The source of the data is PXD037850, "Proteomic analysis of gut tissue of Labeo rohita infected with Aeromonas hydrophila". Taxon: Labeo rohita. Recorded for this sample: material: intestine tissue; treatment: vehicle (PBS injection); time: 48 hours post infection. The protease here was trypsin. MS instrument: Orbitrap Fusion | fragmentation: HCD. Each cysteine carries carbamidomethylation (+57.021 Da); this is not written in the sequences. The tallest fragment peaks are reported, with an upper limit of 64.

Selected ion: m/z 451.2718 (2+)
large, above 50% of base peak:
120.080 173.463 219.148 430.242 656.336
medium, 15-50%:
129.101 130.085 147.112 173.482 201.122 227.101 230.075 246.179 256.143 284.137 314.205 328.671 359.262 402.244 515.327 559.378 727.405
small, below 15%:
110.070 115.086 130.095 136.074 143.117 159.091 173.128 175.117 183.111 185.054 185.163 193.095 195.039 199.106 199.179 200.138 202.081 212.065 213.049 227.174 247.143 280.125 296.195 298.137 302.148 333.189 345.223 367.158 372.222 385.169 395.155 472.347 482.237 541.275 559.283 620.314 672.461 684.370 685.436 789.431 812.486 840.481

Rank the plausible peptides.
DNLSILVK
Confidence: high

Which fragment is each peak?
147.112 y1+; 246.179 y2+; 359.262 y3+; 472.347 y4+; 559.378 y5+; 672.461 y6+; 230.075 b2+; 129.101 y1-H2O+; 130.085 y1-NH3+; 212.065 b2-H2O+; 213.049 b2-NH3+; 202.081 a2+

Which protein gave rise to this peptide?
Calcium-binding 39-like protein (ROHU_016428, A0A498NJV9), residues 33 to 40.

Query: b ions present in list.
b2.

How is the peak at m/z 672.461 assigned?
Assignment for m/z 672.461: y6+, i.e. the last 6 residues (LSILVK), charge 1+.

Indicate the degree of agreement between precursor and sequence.
Theory gives m/z 451.2713; the error is then +1.1 ppm.